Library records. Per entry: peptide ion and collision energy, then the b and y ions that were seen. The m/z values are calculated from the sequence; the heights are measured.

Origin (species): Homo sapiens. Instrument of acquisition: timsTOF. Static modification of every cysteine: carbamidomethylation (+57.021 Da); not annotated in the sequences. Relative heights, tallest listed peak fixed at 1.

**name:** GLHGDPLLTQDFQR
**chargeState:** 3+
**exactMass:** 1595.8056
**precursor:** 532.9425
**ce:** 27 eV
质荷比	相对强度	归属
289.14	0.80	b6^2
397.69	0.53	y6^2
450.25	0.35	y3
480.22	0.50	b5
565.27	0.36	y4
577.27	0.34	b6
645.33	1.00	y11^2
647.82	0.58	b12^2
690.36	0.64	b7
693.33	0.17	y5
794.38	0.32	y6
803.44	0.31	b8
904.49	0.21	b9
907.46	0.32	y7
1147.57	0.51	b11

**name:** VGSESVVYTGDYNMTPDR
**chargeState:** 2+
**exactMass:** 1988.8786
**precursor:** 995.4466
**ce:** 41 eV
质荷比	相对强度	归属
373.17	0.56	b4
387.20	0.59	y3
460.20	0.53	b5
488.25	0.36	y4
559.27	1.00	b6
619.29	0.54	y5
658.34	0.38	b7
733.33	0.35	y6
821.40	0.28	b8
896.39	0.39	y7
922.45	0.25	b9
1011.42	0.55	y8
1068.44	0.36	y9
1169.49	0.49	y10
1257.56	0.25	b12
1332.55	0.30	y11
1431.62	0.19	y12
1530.69	0.19	y13

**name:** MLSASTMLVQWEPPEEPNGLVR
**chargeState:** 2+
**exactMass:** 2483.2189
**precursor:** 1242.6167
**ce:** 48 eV
质荷比	相对强度	归属
655.39	0.51	y6
722.32	0.44	b7
784.43	0.55	y7
835.41	0.41	b8
934.47	0.83	b9
1062.53	0.42	b10
1107.58	1.00	y10
1236.62	0.47	y11
1248.61	0.32	b11
1377.65	0.30	b12
1550.76	0.33	y13

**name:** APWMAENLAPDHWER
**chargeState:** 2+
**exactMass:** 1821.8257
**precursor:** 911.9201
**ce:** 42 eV
质荷比	相对强度	归属
557.25	0.77	b5
839.38	0.28	y6
910.42	1.00	y7
913.42	0.76	b8
1023.50	0.59	y8

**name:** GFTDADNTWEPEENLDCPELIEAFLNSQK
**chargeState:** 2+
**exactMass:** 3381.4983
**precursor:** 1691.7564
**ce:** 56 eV
质荷比	相对强度	归属
476.25	0.67	y4
589.33	0.96	y5
736.40	0.51	y6
807.44	1.00	y7
936.48	0.52	y8
1137.45	0.68	b10

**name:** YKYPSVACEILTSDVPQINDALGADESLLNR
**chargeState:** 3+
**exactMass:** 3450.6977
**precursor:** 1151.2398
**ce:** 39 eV
质荷比	相对强度	归属
289.16	0.39	y2
292.17	0.59	b2
402.25	0.64	y3
515.33	0.40	y4
694.34	0.64	y13^2
731.40	0.42	y6
738.38	0.61	b6
809.42	0.25	b7
814.39	0.53	b14^2
846.43	0.31	y7
863.44	0.69	y16^2
863.92	0.42	b15^2
974.49	0.55	y9
976.48	0.23	b17^2
1033.02	0.99	b18^2
1064.53	0.38	y20^2
1098.49	0.42	b9
1147.55	0.93	b20^2
1211.58	0.49	b10
1239.61	0.70	b22^2
1242.13	1.00	y23^2
1303.64	0.67	b24^2
1357.67	0.48	y25^2
1387.68	0.41	y13
1580.78	0.56	y29^2
1582.28	0.23	b29^2

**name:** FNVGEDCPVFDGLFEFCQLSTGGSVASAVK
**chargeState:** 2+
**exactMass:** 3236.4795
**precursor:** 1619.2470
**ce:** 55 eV
质荷比	相对强度	归属
661.39	0.70	y7
718.41	0.36	y8
775.43	1.00	y9
876.48	0.67	y10
1018.43	0.68	b9
1364.68	0.50	y14

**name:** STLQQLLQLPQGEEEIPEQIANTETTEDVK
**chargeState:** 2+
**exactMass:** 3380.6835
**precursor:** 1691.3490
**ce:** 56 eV
质荷比	相对强度	归属
591.30	0.70	y5
671.37	0.64	b6
912.51	0.85	b8
922.44	0.44	y8
1025.60	0.76	b9
1036.48	1.00	y9
1220.60	0.45	y11

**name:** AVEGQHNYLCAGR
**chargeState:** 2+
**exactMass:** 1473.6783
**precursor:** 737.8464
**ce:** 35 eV
质荷比	相对强度	归属
300.16	0.58	b3
576.29	0.31	y5
622.29	0.36	b6
739.36	1.00	y6
853.40	0.51	y7
990.46	0.35	y8
1012.48	0.37	b9

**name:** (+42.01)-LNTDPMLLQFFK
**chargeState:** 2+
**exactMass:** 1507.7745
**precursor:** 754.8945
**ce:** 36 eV
质荷比	相对强度	归属
270.14	0.46	b2
441.25	0.85	y3
486.22	1.00	b4
583.27	0.31	b5
714.31	0.46	b6
795.48	0.48	y6
827.40	0.68	b7
926.52	0.67	y7
940.48	0.48	b8
1023.57	0.75	y8
1138.60	0.20	y9
1239.64	0.27	y10
1353.69	0.30	y11

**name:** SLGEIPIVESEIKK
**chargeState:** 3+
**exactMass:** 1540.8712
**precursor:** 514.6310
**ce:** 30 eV
质荷比	相对强度	归属
275.21	0.24	y2
387.19	0.41	b4
388.29	0.11	y3
517.33	0.25	y4
521.81	1.00	y9^2
597.32	0.25	b6
604.37	0.29	y5
710.41	0.14	b7
733.41	0.16	y6
832.48	0.57	y7
945.56	0.08	y8
1042.61	0.31	y9
1341.76	0.14	y12